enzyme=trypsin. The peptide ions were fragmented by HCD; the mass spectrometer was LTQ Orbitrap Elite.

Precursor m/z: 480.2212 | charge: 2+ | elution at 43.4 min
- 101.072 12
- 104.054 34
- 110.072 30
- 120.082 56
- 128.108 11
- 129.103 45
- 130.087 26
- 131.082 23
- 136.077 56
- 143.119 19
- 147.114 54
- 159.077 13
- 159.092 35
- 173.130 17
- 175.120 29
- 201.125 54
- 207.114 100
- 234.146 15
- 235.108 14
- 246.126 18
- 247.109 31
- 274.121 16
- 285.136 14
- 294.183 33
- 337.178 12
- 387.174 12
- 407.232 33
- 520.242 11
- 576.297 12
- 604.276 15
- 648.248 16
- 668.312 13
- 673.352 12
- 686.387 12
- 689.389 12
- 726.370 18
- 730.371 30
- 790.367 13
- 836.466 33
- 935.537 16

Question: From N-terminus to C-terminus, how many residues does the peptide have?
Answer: The peptide is 7 residues long.

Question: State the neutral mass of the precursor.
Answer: A neutral mass of 958.428 Da follows from (m/z − 1.00728) × 2.

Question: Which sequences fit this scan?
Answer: QYMQDFK 0.90

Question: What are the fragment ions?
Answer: a1 at 101.072; immonium M at 104.054; immonium F at 120.082; y1-H2O at 129.103; y1-NH3 at 130.087; immonium Y at 136.077; y1 at 147.114; b2-H2O at 274.121; y2 at 294.183; y4-NH3 at 520.242; b5-H2O at 648.248; y5 at 668.312

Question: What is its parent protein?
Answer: Mitochondrial 37S ribosomal protein MRPS28 (CAALFM_CR01370CA, A0A1D8PRY0), residues 268 to 274.

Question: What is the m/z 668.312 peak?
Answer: m/z 668.312: y5, the last 5 residues (MQDFK), charge 1+.

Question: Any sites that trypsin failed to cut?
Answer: No, none.

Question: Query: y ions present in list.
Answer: y1, y2 and y5.